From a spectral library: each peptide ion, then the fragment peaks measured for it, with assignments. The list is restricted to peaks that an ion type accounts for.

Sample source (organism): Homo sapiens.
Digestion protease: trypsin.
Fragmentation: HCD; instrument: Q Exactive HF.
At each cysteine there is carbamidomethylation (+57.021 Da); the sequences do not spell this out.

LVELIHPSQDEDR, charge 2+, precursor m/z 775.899
110.072 296 H immonium
175.119 404 y1
185.165 165 a2
213.160 188 b2
229.118 89 VE internal
342.203 343 b3
419.189 92 y3
455.289 272 b4
492.214 166 y8++
669.822 95 y11++
705.434 127 b6
766.891 153 p-H2O++
846.359 999 y7
983.416 539 y8
Conf.: 99%

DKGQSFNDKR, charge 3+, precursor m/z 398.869
84.045 251 Q-NH3 immonium
84.081 999 K-NH3 immonium
88.040 102 a1
101.071 104 Q immonium
120.081 475 F immonium
175.119 324 y1
226.119 134 b2-H2O
303.214 349 y2
418.243 119 y3
476.237 313 y8++
515.255 152 y4-NH3
532.283 237 y4
679.347 99 y5
766.384 264 y6
Conf.: 98%

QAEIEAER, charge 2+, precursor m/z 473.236
84.045 217 E-H2O immonium
86.097 999 L/I immonium
101.071 183 a1
102.056 393 E immonium
112.087 119 R-NH3 immonium
158.092 112 y1-NH3
172.108 139 a2
175.119 829 y1
182.092 264 b2-H2O
183.076 206 b2-NH3
200.103 124 b2
312.119 149 b3-NH3
375.198 384 y3
464.230 962 p-H2O++
486.233 155 y4-H2O
504.242 765 y4
617.327 385 y5
728.361 124 y6-H2O
746.371 424 y6
817.399 140 y7
Conf.: 99%